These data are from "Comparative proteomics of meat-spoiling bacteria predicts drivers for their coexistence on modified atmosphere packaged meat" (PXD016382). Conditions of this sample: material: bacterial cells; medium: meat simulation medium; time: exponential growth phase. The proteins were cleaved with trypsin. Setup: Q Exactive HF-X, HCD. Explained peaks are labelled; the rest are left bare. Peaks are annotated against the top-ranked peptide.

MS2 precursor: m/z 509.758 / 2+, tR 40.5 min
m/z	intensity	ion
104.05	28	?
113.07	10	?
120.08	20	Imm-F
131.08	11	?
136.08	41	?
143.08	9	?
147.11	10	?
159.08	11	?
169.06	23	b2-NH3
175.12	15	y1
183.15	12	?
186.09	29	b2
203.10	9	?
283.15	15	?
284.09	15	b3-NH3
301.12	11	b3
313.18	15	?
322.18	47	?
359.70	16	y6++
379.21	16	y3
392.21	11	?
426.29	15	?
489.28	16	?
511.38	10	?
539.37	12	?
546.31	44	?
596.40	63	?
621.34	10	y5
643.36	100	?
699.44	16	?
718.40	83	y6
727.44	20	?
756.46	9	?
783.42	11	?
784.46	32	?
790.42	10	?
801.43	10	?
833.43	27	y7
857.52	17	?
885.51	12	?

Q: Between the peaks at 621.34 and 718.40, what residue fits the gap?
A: They sit 97.06 apart, and that matches proline (P) (residue mass 97.05).

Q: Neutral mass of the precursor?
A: That works out to 1017.501 Da: (m/z − 1.00728) × 2.

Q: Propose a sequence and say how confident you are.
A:
1. GQDPIEFGR (confident, 99%)
Likely interfering peptide: RVIGIGMGTPGTVNR (3+), giving 426.29 is b4; 489.28 is y4; 539.37 is b5; 546.31 is y5; 596.40 is b6; 643.36 is y6; 727.44 is b7; 784.46 is b8; 801.43 is y8; 885.51 is b9